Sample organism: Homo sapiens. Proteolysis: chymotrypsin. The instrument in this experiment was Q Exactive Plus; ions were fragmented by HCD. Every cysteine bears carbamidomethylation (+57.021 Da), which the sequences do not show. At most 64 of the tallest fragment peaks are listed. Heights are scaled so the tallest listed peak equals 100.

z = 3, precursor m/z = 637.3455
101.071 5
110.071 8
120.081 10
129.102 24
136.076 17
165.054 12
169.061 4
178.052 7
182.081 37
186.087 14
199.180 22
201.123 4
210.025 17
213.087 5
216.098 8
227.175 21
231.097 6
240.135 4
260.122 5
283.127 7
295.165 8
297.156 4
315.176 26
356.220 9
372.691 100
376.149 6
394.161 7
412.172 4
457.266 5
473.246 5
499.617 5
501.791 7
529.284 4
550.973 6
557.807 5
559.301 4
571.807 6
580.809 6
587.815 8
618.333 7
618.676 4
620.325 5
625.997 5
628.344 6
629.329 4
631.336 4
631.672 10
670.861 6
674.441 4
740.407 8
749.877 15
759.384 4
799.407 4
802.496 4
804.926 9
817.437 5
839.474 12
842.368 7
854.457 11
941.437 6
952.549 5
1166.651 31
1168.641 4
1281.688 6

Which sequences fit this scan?
GQVERAVVIVDDRGRPSG
Conf.: confident, 99%
Other contenders: none

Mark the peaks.
260.122	y3
473.246	y5
315.176	y6 2+
372.691	y7 2+
670.861	y13 2+
618.333	y17 3+
186.087	b2
740.407	b7
839.474	b8
952.549	b9
1166.651	b11
1281.688	b12
842.368	y8-NH3
941.437	y9-NH3
804.926	y15-NH3 2+
854.457	y16-NH3 2+
169.061	b2-NH3
817.437	b15-NH3 2+
631.336	precursor-H2O 3+
631.672	precursor-NH3 3+
101.071	imm(Q)